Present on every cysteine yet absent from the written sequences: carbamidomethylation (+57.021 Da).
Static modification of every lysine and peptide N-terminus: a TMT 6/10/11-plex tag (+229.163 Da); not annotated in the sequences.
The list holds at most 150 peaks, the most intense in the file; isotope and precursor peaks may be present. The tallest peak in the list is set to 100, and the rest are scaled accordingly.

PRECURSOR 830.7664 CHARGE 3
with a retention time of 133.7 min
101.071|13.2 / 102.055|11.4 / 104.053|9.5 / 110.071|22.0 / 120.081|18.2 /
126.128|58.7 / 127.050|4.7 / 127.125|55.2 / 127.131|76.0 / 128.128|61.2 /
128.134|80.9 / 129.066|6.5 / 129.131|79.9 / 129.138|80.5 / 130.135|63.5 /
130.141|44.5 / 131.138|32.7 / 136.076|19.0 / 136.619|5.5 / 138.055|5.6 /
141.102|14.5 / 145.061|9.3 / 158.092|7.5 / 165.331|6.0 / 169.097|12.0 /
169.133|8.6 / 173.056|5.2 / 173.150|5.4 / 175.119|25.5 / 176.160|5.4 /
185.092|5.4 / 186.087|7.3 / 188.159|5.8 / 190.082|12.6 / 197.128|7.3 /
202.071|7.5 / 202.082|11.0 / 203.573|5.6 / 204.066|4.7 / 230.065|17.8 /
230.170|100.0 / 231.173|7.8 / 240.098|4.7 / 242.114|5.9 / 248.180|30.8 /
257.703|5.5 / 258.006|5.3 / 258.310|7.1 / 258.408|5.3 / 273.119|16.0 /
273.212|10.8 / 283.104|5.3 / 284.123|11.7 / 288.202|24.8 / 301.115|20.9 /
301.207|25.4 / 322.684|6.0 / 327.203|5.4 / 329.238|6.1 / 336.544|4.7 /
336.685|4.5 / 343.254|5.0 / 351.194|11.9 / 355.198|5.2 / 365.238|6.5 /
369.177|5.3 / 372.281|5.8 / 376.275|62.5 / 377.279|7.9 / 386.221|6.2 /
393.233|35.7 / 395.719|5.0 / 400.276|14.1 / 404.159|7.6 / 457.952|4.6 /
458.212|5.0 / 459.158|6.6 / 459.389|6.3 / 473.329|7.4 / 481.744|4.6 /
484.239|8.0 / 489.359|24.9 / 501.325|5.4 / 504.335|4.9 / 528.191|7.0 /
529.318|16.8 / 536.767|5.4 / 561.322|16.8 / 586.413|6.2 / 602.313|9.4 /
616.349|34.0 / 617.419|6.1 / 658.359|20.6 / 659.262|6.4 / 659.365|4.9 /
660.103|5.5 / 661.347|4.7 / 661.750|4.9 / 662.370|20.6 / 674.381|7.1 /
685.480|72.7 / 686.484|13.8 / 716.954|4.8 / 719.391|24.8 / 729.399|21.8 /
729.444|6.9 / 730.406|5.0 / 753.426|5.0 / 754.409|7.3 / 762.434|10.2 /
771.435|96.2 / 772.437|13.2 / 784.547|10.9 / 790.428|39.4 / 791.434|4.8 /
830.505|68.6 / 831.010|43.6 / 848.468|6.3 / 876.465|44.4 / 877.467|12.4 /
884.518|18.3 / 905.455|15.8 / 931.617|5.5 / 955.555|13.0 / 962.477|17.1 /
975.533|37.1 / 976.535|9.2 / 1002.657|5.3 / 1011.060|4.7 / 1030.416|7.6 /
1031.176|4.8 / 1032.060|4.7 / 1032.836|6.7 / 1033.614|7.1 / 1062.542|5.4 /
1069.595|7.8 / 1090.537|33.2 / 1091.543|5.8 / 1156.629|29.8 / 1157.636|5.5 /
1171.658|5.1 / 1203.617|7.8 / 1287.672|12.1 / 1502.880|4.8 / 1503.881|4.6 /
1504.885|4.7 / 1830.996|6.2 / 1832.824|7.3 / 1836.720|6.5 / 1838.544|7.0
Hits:
* YPATGAN(deam)GQLMSNALPSGLELR, 99%
Molecular formula: C105[13C]4H177N28[15N]O35S | Calculated monoisotopic mass: 2489.2787 Da | Explained intensity: 55% | Bonds covered: 17 of 21 | From protein: Latent-transforming growth factor beta-binding protein 2 (Ltbp2, O08999) | Species: Mus musculus | Observed mass: 2489.277 Da | Order not fixed by the main ion series: P2-A3, S17-E20
Ion assignments: 175.119 y1, 288.202 y2, 674.381 y6, 771.435 y7, 386.221 y7(2+), 884.518 y8, 955.555 y9, 1069.595 y10, 1156.629 y11, 1287.672 y12, 393.233 b1, 561.322 b3, 662.370 b4, 719.391 b5, 790.428 b6, 905.455 b7, 962.477 b8, 1090.537 b9, 1203.617 b10, 158.092 y1-17, 753.426 y7-18, 754.409 y7-17, 365.238 a1, 762.434 a6, 1062.542 a9, 242.114 int(PSG), 273.119 int(SNA), 301.115 int(N(deam)GQ), 355.198 int(LPSG), 404.159 int(MSNA), 484.239 int(PSGLE), 101.071 immonium Q, 102.055 immonium E, 104.053 immonium M, 136.076 immonium Y, 230.170 cleaved tag, 126.128 reporter ion, 127.125 reporter ion, 127.131 reporter ion, 128.128 reporter ion, 128.134 reporter ion, 129.131 reporter ion, 129.138 reporter ion, 130.135 reporter ion, 130.141 reporter ion, 131.138 reporter ion, 231.173 cleaved tag iso1, 772.437 y7 iso1, 791.434 b6 iso1, 1091.543 b9 iso1, 1157.636 y11 iso1

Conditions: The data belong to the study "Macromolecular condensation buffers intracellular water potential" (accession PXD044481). The sample was sourced from Mus musculus. Sample details: material: primary lung fibroblasts; tmt channels: control, hypoosmotic, hyperosmotic, low temperature, high temperature (duplicates) mixed in one run. The enzyme used for digestion was trypsin. Fragmentation by HCD; spectra measured on Q Exactive.